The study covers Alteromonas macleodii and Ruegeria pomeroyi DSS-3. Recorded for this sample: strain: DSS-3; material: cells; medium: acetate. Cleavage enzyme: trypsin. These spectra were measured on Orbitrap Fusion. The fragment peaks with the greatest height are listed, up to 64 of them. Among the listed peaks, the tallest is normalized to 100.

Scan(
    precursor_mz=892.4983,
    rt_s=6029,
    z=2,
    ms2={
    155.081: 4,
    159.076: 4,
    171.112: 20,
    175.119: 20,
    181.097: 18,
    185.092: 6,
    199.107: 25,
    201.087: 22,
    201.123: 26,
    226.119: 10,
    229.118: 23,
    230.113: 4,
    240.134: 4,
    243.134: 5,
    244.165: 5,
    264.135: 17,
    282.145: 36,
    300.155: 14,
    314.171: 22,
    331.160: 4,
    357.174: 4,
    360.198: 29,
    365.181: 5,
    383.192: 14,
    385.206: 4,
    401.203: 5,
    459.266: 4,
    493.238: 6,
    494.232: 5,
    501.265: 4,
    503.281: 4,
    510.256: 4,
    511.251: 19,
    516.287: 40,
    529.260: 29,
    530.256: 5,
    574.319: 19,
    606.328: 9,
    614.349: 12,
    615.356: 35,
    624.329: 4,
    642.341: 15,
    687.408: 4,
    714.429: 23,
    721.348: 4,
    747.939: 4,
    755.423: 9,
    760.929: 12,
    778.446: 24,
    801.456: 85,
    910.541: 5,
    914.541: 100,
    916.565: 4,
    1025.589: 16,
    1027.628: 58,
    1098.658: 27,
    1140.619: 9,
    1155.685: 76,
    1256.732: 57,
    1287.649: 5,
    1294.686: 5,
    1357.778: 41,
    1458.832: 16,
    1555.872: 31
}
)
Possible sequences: {"VEPTTTGAIISVVGVANR": "99%"}
Calculated monoisotopic mass: 1782.9840 Da
Intensity explained: 75%
Protein: Lipoprotein, putative (SPO2166, Q5LRG2)
Residues: 81-98
Taxon: Ruegeria pomeroyi
Measured neutral mass: 1782.982 Da
Order not fixed by the main ion series: V1-E2, A16-N17
Fragment assignments: [(159.076, "internal TG"), (171.112, "internal VA"), (175.119, "y1+"), (181.097, "internal PT-H2O"), (199.107, "internal PT"), (201.123, "a2+"), (229.118, "b2+"), (230.113, "internal TGA"), (282.145, "internal PTT-H2O"), (300.155, "internal PTT"), (331.160, "internal TTGA"), (360.198, "y3+"), (401.203, "internal PTTT"), (459.266, "y4+"), (510.256, "b5-H2O+"), (516.287, "y5+"), (529.260, "internal PTTTGA"), (615.356, "y6+"), (714.429, "y7+"), (778.446, "y16++"), (801.456, "y8+"), (914.541, "y9+"), (1027.628, "y10+"), (1098.658, "y11+"), (1155.685, "y12+"), (1256.732, "y13+"), (1357.778, "y14+"), (1458.832, "y15+"), (1555.872, "y16+")]